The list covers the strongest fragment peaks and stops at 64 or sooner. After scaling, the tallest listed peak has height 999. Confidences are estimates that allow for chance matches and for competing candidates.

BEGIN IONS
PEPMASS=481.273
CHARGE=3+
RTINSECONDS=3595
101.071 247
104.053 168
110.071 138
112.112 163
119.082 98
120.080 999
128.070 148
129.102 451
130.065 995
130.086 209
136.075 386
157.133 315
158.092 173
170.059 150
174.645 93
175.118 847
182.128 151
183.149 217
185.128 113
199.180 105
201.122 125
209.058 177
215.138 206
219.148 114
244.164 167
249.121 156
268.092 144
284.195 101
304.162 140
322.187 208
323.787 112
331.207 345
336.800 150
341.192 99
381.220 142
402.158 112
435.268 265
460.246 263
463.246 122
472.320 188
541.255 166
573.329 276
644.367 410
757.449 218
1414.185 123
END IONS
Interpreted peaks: 175.12 [y1 +R], 331.21 [y3 +GV], 460.25 [y4 +E], 573.33 [y5 +I], 644.37 [y6 +A], 757.45 [y7 +I], 185.13 [b2 +IA], 158.09 [y1-NH3], 157.13 [a2], 284.20 [internal VIA]
Best candidate: IAGAGTDVIAIEGVR
Confidence: 90%
Mods: none; Elemental formula: C62H108N18O21; Bonds covered: 7 of 14; Protein match: UDP-N-acetylglucosamine 1-carboxyvinyltransferase (murA, A0A0K2G8H1); Organism: Nitrospira moscoviensis; Measured neutral mass: 1440.797 Da

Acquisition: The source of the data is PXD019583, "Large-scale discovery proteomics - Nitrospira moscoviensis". Sample source (organism): Nitrospira moscoviensis. The sample: run type: fraction series; strain: M-1; genome: NZ_CP011801.1; material: cells; medium: NOB mineral salts medium with nitrite; setting: membrane bioreactor, steady state; extract: soluble protein fraction, high pH reversed-phase fractionated; fraction: high pH fraction 4. Enzyme used for proteolysis: trypsin. The instrument in this experiment was Q Exactive.